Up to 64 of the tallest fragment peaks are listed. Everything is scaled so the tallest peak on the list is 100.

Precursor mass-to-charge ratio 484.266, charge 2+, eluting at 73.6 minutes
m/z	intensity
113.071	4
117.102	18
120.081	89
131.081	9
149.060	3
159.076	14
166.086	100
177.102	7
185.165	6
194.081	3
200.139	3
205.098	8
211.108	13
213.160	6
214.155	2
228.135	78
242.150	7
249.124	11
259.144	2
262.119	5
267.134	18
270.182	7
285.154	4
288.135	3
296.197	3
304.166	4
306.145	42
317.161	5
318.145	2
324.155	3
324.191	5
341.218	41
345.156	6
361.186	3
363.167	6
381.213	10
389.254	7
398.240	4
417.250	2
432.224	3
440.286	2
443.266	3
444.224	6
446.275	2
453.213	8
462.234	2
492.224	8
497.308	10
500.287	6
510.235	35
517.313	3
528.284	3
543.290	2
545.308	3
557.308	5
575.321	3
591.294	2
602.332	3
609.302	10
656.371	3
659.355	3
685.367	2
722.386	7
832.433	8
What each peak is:
* 166.086 = y1 +F
* 267.134 = y2 +T
* 324.155 = y3 +G
* 228.135 = b2 +VQ
* 341.218 = b3 +L
* 440.286 = b4 +V
* 497.308 = b5 +G
* 249.124 = y2-H2O
* 306.145 = y3-H2O
* 453.213 = y4-H2O
* 510.235 = y5-H2O
* 609.302 = y6-H2O
* 722.386 = y7-H2O
* 211.108 = b2-NH3
* 324.191 = b3-NH3
* 200.139 = a2
* 131.081 = internal GT-CO
* 159.076 = internal GT
* 177.102 = internal GF-CO
* 185.165 = internal LV-CO
* 205.098 = internal GF
* 213.160 = internal LV
* 214.155 = internal QL-CO
* 242.150 = internal QL
* 262.119 = internal GFG
* 270.182 = internal LVG
* 304.166 = internal VGF
* 361.186 = internal VGFG
* 363.167 = internal GFGT
* 398.240 = internal QLVG
* 417.250 = internal LVGF
* 120.081 = Imm-F
Ranked matches:
#1 VQLVGFGTF (0.99)
Molecular formula: C47H70N10O12; Explained intensity: 80%; Backbone bonds with an ion: 7 of 8; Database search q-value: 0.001; Residues whose order the peaks leave open: V1-Q2

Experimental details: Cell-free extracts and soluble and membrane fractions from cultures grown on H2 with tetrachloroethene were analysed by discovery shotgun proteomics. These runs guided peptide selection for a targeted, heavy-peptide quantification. Sonication lysis, ultracentrifugation into soluble and membrane fractions, RapiGest, reduction/alkylation, Trypsin/LysC digestion, C18 stage tip; nanoLC C18 150 min gradient on Orbitrap Exploris 480, DDA top10 HCD. The proteins were cleaved with trypsin. Instrument of acquisition: Orbitrap Exploris 480.